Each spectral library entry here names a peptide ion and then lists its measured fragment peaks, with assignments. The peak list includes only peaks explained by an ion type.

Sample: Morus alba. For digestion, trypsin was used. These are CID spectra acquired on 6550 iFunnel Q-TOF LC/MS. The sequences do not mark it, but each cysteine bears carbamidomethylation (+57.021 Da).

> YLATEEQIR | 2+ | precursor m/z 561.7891
<pre>
136.075: 0.44 = imm. Y
249.159: 0.55 = a2
277.154: 0.35 = b2
348.190: 0.30 = b3
415.215: 0.06 = int. LATE
545.299: 0.12 = y4
674.341: 0.07 = y5
775.388: 0.10 = y6
846.424: 1.00 = y7
959.506: 0.07 = y8
</pre>
Match probability: 0.90

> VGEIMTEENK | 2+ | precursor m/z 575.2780
<pre>
72.080: 0.98 = imm. V
74.059: 0.22 = imm. T
104.051: 0.10 = imm. M
129.102: 0.18 = a2
157.095: 0.25 = b2
243.132: 0.15 = int. EI
286.140: 0.85 = b3
360.141: 0.11 = int. TEE
399.220: 0.43 = b4
432.710: 0.09 = y7 2+
488.727: 0.23 = y8-NH3 2+
497.222: 0.15 = y8 2+
530.264: 0.23 = b5
566.768: 0.30 = precursor-NH3 2+
602.271: 0.27 = y5-H2O
620.281: 0.64 = y5
733.327: 0.12 = y6-H2O
751.329: 1.00 = y6
846.390: 0.12 = y7-H2O
864.408: 0.35 = y7
889.387: 0.11 = b8
993.461: 0.12 = y8
1050.482: 0.18 = y9
</pre>
Match probability: 0.99